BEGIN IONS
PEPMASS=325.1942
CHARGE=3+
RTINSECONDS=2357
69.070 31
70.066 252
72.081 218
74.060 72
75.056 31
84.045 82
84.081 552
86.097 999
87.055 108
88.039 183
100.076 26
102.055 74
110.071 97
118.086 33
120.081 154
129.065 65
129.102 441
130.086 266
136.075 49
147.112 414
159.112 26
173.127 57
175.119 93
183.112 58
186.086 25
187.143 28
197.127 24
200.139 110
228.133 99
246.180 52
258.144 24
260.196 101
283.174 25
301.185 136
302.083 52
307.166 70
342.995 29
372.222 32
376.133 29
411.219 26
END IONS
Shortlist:
* KATADNLIK (confidence 99%)
Monoisotopic mass: 972.5604 Da | Error: +0.4 ppm | Share of listed intensity explained: 69% | Neutral mass: 972.561 Da | Order taken from the database: K1-A2, D5-N6
Identified fragments: y1 at 147.112 | y1^2 at 74.060 | y2 at 260.196 | y3^2 at 187.143 | b2 at 200.139 | b3 at 301.185 | b4 at 372.222 | y1-H2O at 129.102 | y1-NH3 at 130.086 | b2-NH3 at 183.112 | b3-H2O at 283.174 | internal NL at 228.133 | Imm-K-NH3 at 84.081 | Imm-L/I at 86.097 | Imm-N at 87.055 | Imm-D at 88.039

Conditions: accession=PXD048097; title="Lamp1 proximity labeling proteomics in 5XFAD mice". The sample material stems from Mus musculus. Enzymatic digestion was performed using trypsin. The instrument was Q Exactive, and the fragmentation method was HCD.